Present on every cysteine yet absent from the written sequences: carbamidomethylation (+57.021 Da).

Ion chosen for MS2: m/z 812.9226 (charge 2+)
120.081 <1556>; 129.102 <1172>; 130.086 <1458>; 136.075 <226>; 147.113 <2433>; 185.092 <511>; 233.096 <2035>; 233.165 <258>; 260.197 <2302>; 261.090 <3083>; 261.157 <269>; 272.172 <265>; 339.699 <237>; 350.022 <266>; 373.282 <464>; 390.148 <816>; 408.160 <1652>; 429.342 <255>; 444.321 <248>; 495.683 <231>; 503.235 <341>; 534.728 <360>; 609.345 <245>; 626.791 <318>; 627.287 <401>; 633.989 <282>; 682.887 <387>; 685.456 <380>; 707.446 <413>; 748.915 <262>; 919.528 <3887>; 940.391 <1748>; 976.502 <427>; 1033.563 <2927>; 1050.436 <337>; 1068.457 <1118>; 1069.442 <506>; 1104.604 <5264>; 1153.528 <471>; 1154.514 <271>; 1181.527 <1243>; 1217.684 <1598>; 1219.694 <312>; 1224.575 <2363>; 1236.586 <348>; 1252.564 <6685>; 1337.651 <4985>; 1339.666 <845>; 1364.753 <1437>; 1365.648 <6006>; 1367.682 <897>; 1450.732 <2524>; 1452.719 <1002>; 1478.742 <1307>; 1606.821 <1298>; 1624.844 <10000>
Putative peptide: EMFLANPDQLALLK with a sodium ion in place of a proton (+21.982 Da); the site is not settled (0.90)
Peak assignments: 120.081 is imm F | 129.102 is y1-H2O | 130.086 is y1-NH3 | 147.113 is y1 | 233.096 is a2 | 260.197 is y2 | 261.090 is b2 | 373.282 is y3 | 390.148 is b3-H2O | 408.160 is b3 | 444.321 is y4 | 503.235 is b4-H2O | 609.345 is y11++ | 682.887 is y12++ | 685.456 is y6 | 919.528 is y8 | 940.391 is b8 | 1033.563 is y9 | 1050.436 is b9-H2O | 1068.457 is b9 | 1104.604 is y10 | 1153.528 is a10 | 1181.527 is b10 | 1217.684 is y11 | 1224.575 is a11 | 1252.564 is b11 | 1337.651 is a12 | 1364.753 is y12 | 1365.648 is b12 | 1450.732 is a13 | 1478.742 is b13 | 1624.844 is p

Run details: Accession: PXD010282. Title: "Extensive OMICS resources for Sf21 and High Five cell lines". The study's record names Spodoptera frugiperda and Trichoplusia ni. Cell pellets lysed by sonication in RapiGest, reduced/alkylated, TCA precipitated, LysC/trypsin digested, HLB desalted, offline high-pH RP fractionation into 10 pooled fractions; nanoLC-MS/MS DDA HCD on Orbitrap Fusion Lumos. Sample details: strain: High Five; material: cells; extract: tryptic peptides, high pH reversed-phase prefractionated; method: MaxQuant Andromeda peak list, HCD FTMS. The digesting enzyme was trypsin. These are deconvoluted peaks, so an ion of higher charge, the precursor included, can appear at its 1+ m/z.